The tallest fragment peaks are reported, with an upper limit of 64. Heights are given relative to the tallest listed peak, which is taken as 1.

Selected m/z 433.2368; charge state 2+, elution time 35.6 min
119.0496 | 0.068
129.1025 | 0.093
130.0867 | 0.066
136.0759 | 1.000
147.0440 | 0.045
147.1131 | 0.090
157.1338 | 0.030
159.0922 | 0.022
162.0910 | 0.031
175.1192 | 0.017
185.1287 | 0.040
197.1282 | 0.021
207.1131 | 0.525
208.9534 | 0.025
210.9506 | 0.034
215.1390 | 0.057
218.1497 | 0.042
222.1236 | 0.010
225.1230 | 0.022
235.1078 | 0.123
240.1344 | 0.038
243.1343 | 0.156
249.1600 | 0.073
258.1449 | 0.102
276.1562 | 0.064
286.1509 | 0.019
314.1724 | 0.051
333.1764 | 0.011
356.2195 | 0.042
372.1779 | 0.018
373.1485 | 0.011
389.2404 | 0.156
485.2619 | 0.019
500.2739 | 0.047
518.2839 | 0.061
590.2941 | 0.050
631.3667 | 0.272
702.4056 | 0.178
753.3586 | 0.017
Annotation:
- y1, 147.1131
- y2, 276.1562
- y3, 389.2404
- y4, 518.2839
- y5, 631.3667
- y6, 702.4056
- b2, 235.1078
- y1-H2O, 129.1025
- y1-NH3, 130.0867
- y2-H2O, 258.1449
- y4-H2O, 500.2739
- a2, 207.1131
- internal AL-CO, 157.1338
- internal AL, 185.1287
- internal LE-CO, 215.1390
- internal LE-H2O, 225.1230
- internal LE, 243.1343
- internal ALE, 314.1724
- internal LEL, 356.2195
- internal ELQ[Deamidated], 372.1779
- internal LELQ[Deamidated], 485.2619
- Imm-Y, 136.0759
Hits:
* YALELQ[Deamidated]K - confident
Modified residues: deamidation on Q6
Share of listed intensity explained: 86%
Bond coverage: 6 of 6
From protein: Alkaline phosphatase, tissue-nonspecific isozyme (ALPL, P05186)
Location: 39-45
Organism: Homo sapiens
Observed mass: 864.459 Da

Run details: The sample material stems from Homo sapiens. The digesting enzyme was trypsin. Method used for fragmentation: HCD.